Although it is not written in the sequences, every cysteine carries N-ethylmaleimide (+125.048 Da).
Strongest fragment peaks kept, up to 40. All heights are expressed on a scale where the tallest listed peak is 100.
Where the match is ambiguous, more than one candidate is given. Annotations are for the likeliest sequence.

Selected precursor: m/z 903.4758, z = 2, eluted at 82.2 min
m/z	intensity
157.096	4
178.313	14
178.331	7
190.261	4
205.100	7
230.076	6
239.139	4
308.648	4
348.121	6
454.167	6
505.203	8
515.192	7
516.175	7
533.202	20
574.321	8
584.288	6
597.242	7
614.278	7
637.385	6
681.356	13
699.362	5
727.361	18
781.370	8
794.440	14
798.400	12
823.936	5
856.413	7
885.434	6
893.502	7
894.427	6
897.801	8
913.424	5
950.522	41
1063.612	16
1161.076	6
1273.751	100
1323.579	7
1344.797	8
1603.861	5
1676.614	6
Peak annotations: {"int GV": 157.096, "a2": 205.100, "int DN": 230.076, "b3": 348.121, "b5-H2O": 515.192, "b5-NH3": 516.175, "b5": 533.202, "y13(2+)": 637.385, "y7": 681.356, "y8": 794.440, "b8": 856.413, "y9": 893.502, "y10": 950.522, "y11": 1063.612, "y13": 1273.751, "y14": 1344.797}
Candidates, best first: {"TMDNAPLIGVIGGSGLYK": "probable, 90%"}
Modifications: none | Molecular formula: C80H132N20O25S | Theoretical neutral mass: 1804.9393 Da | Bond coverage: 8 of 17 | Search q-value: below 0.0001

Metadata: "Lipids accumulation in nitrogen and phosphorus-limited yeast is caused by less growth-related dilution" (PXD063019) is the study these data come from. Organisms in this study: Yarrowia lipolytica and Rhodotorula toruloides. Sample conditions: strain: IFO0880; material: cells; method: label-free data-dependent acquisition, Orbitrap Fusion Lumos. Protein digestion was performed with trypsin. Tandem mass spectra were obtained by HCD.